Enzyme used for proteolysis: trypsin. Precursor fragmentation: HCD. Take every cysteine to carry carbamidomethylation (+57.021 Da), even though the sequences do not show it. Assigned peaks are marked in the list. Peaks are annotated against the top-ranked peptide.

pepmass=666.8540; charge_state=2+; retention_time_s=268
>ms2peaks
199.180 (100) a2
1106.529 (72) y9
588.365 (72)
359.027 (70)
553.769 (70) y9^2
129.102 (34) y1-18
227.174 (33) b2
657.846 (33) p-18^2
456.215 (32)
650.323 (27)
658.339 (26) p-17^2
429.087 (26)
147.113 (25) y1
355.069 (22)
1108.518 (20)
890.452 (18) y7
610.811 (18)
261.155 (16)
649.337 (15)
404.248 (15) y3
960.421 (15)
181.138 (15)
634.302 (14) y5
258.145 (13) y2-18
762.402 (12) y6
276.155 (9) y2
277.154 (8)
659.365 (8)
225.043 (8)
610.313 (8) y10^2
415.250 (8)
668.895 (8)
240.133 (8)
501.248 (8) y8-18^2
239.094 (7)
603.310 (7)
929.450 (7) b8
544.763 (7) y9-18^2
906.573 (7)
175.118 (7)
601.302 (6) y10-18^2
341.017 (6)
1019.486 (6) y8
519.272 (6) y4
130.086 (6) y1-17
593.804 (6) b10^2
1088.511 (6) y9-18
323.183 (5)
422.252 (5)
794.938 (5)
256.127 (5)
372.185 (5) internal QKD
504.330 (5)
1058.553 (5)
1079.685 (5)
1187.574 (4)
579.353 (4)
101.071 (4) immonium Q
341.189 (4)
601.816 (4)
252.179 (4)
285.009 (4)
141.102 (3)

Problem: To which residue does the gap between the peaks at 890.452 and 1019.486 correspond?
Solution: For a gap of 129.034, the match is glutamate (E), with residue mass 129.043.

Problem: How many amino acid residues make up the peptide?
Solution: 11 amino acid residues.

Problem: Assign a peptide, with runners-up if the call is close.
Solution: {"LISEQKDDKEK": 0.99}

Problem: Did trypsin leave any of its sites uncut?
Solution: Missed sites: 2, after K6 and K9.

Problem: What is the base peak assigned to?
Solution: The annotation at m/z 199.180 is a2, which stands for the first 2 residues (LI), charge 1+, minus CO.

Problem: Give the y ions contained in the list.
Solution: y1, y2, y3, y4, y5, y6, y7, y8, y9 and y10.